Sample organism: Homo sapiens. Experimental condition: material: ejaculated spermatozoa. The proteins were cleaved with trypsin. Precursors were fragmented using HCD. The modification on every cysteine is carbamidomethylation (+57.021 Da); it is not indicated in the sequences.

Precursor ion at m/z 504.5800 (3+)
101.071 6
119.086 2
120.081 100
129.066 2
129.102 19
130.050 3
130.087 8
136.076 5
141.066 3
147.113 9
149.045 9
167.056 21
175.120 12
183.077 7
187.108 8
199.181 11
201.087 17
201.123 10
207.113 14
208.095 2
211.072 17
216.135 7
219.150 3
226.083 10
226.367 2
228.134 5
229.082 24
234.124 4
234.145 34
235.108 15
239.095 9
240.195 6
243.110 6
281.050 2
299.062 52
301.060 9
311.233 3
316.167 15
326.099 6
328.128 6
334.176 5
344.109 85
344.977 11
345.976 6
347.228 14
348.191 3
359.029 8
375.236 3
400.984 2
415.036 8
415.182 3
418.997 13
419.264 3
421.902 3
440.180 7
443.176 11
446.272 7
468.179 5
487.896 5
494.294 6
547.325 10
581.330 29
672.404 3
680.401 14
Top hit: (ac)-DADVQNFVSFISK, fairly high
Chemical formula: C68H102N16O23
Calculated mass: 1510.7304 Da
Mass error: -8.1 ppm
Intensity explained: 64%
Bonds covered: 9 of 12
Source protein: Enoyl-CoA delta isomerase 1, mitochondrial (ECI1, P42126)
Residues: 271-283
Taxon: Homo sapiens
Observed mass: 1510.718 Da
Order taken from the database: D1-A2, Q5-F7
Interpreted peaks:
147.113 y1 +K
234.145 y2 +S
347.228 y3 +I
494.294 y4 +F
581.330 y5 +S
680.401 y6 +V
229.082 b2 +(ac)-DA
344.109 b3 +D
443.176 b4 +V
129.102 y1-H2O
130.087 y1-NH3
216.135 y2-H2O
211.072 b2-H2O
326.099 b3-H2O
130.050 a1
201.087 a2
415.182 a4
187.108 int. VS
201.123 int. IS
207.113 int. SF-CO
228.134 int. VQ
235.108 int. SF
243.110 int. QN
316.167 int. FVS-H2O
334.176 int. FVS
348.191 int. SFI
101.071 Imm-Q
120.081 Imm-F